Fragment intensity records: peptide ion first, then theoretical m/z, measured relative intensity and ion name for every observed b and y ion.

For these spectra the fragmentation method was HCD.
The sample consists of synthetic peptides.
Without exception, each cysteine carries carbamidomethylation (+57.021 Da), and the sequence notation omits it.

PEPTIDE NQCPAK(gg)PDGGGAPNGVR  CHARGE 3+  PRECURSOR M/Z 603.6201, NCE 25
```text
1267.548 70 b12
1025.447 120 b8
996.486 140 y11
899.433 40 y10
847.905 30 y16++
813.367 669 b6
783.876 190 y15++
703.860 380 y14++
634.278 150 b12++
619.815 40 y12++
598.759 40 b11++
570.249 60 b10++
542.305 90 y5
541.738 40 b9++
513.227 80 b8++
498.746 210 y11++
455.714 30 b7++
407.187 140 b6++
403.139 979 b3
331.209 220 y3
271.656 40 y5++
243.109 999 b2
175.119 50 y1
```

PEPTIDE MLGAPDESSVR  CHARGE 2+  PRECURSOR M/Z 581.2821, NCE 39
```text
1030.516 100 y10
917.432 829 y9
860.411 50 y8
789.374 999 y7
692.321 270 y6
577.294 639 y5
448.251 300 y4
395.190 160 y7++
302.153 749 b3
274.187 120 y2
245.132 470 b2
175.119 619 y1
```

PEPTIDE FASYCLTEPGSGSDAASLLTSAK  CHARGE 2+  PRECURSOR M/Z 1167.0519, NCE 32
```text
1864.896 20 y19
1704.865 40 y18
1591.781 120 y17
1490.733 90 y16
1361.691 999 y15
1264.638 80 y14
1207.616 50 y13
1120.584 70 y12
1063.563 30 y11
976.531 40 y10
972.413 40 b8
861.504 120 y9
843.371 70 b7
790.467 70 y8
742.323 30 b6
719.430 130 y7
681.349 40 y15++
632.398 60 y6
629.239 30 b5
519.314 100 y5
469.208 20 b4
406.230 140 y4
306.145 100 b3
305.182 60 y3
219.113 80 b2
218.150 30 y2
147.113 30 y1
```

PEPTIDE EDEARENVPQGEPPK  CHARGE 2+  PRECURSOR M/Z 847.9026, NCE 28
```text
1354.587 779 b12
1225.544 50 b11
1168.523 60 b10
943.412 280 b8
844.343 40 b7
783.381 50 y14++
752.394 230 y7
725.868 240 y13++
677.797 40 b12++
661.347 130 y12++
527.282 50 y5
472.209 20 b8++
341.218 999 y3
244.166 80 y2
147.113 20 y1
```

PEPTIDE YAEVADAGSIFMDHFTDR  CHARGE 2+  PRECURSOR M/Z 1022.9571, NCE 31
```text
1870.795 30 b17
1810.807 30 y16
1681.764 130 y15
1654.721 10 b15
1582.695 709 y14
1511.658 609 y13
1507.652 50 b14
1396.631 579 y12
1325.594 849 y11
1268.573 290 y10
1181.541 280 y9
1068.457 659 y8
941.425 40 y17++
921.388 250 y7
905.907 90 y16++
864.373 30 b9
841.386 130 y15++
791.851 150 y14++
790.348 190 y6
777.341 30 b8
756.333 80 y13++
720.320 50 b7
698.819 140 y12++
675.321 999 y5
663.301 70 y11++
649.283 80 b6
634.790 20 y10++
591.274 40 y9++
538.262 160 y4
534.256 60 b5
463.219 170 b4
391.194 130 y3
364.150 959 b3
290.146 40 y2
235.108 679 b2
175.119 200 y1
```

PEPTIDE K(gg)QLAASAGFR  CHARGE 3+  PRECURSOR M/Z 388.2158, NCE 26
```text
792.436 50 y8
713.394 90 b6
679.352 220 y7
626.362 240 b5
608.315 669 y6
555.325 370 b4
537.278 779 y5
484.288 410 b3
450.246 649 y4
379.209 999 y3
371.204 270 b2
357.201 50 b6++
278.166 50 b4++
269.143 50 y5++
242.648 30 b3++
225.627 40 y4++
175.119 170 y1
```

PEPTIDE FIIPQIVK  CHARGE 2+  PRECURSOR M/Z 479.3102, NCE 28
```text
810.545 90 y7
697.461 919 y6
584.377 999 y5
487.324 30 y4
374.244 30 b3
359.265 50 y3
349.234 60 y6++
292.692 30 y5++
261.160 609 b2
246.181 20 y2
147.113 30 y1
```

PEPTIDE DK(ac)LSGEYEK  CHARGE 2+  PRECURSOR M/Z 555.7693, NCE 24
```text
964.426 30 b8
835.383 30 b7
825.399 999 y7
712.315 859 y6
672.320 10 b6
625.283 180 y5
568.261 20 y4
498.256 80 y8++
486.256 30 b4
439.219 60 y3
399.224 260 b3
286.140 749 b2
276.155 50 y2
147.113 100 y1
```

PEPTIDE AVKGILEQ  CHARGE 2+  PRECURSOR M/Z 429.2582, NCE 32
```text
711.440 70 b7
687.404 290 y6
582.397 200 b6
469.313 330 b5
389.203 30 y3
356.229 190 b4
299.208 180 b3
276.119 50 y2
171.113 130 b2
147.076 999 y1
```